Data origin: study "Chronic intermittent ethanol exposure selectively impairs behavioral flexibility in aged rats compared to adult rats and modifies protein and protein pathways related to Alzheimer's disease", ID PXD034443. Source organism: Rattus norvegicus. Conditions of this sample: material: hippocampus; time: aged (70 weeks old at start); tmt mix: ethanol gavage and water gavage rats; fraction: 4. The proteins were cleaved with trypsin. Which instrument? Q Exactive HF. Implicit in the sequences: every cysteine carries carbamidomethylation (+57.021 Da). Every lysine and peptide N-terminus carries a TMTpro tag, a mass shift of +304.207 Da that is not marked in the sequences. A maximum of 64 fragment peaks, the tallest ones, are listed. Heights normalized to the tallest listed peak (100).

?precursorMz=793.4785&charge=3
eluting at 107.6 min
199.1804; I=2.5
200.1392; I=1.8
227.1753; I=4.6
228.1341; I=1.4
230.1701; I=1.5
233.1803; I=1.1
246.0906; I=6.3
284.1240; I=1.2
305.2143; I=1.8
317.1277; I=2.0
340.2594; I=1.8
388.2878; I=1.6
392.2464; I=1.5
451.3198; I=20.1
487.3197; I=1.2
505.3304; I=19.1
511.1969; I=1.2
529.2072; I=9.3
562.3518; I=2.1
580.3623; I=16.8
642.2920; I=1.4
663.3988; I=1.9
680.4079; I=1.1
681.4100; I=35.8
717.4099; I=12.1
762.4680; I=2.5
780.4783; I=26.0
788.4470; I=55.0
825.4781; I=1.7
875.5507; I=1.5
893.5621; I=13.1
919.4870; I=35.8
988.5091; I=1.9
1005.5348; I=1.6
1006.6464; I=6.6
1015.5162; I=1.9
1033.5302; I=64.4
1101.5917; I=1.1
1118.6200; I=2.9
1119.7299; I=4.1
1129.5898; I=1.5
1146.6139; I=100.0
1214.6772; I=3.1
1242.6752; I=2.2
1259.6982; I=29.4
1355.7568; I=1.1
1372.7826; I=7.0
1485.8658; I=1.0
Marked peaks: 451.3198 is y1, 580.3623 is y2, 681.4100 is y3, 780.4783 is y4, 893.5621 is y5, 1006.6464 is y6, 1119.7299 is y7, 392.2464 is b1, 505.3304 is b2, 717.4099 is b4, 788.4470 is b5, 919.4870 is b6, 1033.5302 is b7, 1146.6139 is b8, 1259.6982 is b9, 1372.7826 is b10, 1485.8658 is b11, 562.3518 is y2-H2O, 663.3988 is y3-H2O, 762.4680 is y4-H2O, 875.5507 is y5-H2O, 487.3197 is b2-H2O, 1015.5162 is b7-H2O, 1129.5898 is b8-NH3, 1242.6752 is b9-NH3, 1355.7568 is b10-NH3, 1005.5348 is a7, 1118.6200 is a8, 199.1804 is internal-LI-CO, 200.1392 is internal-NL-CO, 227.1753 is internal-LI, 228.1341 is internal-NL, 246.0906 is internal-MN, 284.1240 is internal-PDA, 317.1277 is internal-AMN, 340.2594 is internal-LIL, 529.2072 is internal-PDAMN, 642.2920 is internal-PDAMNL, 305.2143 is cleaved tag
Peptide call: SIPDAMNLILLLVTEK (prob. 99%)
PTMs: only the fixed ones
Molecular formula: C96[13C]14H190N20[15N]4O30S
Cleavages seen: 14 of 15
Species: Rattus norvegicus
Order not shown by the fragments: P3-D4